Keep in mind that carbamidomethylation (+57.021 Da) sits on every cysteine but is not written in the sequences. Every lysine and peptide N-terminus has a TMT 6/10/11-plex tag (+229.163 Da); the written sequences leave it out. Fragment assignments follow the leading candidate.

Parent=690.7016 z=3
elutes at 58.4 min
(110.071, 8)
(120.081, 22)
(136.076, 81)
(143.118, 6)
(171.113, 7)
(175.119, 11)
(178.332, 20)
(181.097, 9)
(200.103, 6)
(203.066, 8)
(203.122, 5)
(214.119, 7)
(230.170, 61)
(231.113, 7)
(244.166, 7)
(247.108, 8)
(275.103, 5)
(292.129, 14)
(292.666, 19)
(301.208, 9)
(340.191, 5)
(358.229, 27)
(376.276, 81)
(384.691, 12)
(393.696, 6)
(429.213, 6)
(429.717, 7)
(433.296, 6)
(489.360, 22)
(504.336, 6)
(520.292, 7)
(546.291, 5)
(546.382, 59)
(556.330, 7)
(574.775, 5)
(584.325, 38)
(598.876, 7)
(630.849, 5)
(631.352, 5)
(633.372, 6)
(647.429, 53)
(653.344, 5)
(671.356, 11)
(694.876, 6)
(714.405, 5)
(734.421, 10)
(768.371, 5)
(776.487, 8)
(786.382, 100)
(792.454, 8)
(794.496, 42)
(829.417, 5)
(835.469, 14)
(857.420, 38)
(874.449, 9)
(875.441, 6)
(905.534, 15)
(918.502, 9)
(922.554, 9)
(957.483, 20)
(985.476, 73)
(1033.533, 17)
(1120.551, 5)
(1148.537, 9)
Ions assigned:
  120.081 imm(F)
  136.076 imm(Y)
  143.118 int. GI-CO
  171.113 int. GI
  200.103 int. AQ
  203.066 int. SD
  230.170 cleaved tag
  292.129 int. QY
  301.208 b1+
  358.229 b2+
  376.276 y1+
  489.360 y2+
  546.382 y3+
  556.330 a4+
  584.325 b4+
  647.429 y4+
  653.344 b5-H2O+
  671.356 b5+
  768.371 b6-H2O+
  776.487 y5-H2O+
  786.382 b6+
  794.496 y5+
  857.420 b7+
  905.534 y6-NH3+
  922.554 y6+
  957.483 a8+
  985.476 b8+
  1120.551 a9+
  1148.537 b9+
Likeliest peptide: AGPESDAQYQFTGIK
Confidence: high, 99%
Modifications: only the fixed ones; Mass error: -0.3 ppm; Matched intensity: 75%; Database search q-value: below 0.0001; Taxon: Homo sapiens; Precursor neutral mass: 2069.083 Da; Order not fixed by the main ion series: P3-E4

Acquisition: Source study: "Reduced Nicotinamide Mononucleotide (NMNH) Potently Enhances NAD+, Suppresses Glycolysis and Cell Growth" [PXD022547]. Biological source: Homo sapiens. Sample details: material: cultured cells. Digested with trypsin. MS instrument: Orbitrap Fusion Lumos | fragmentation: HCD.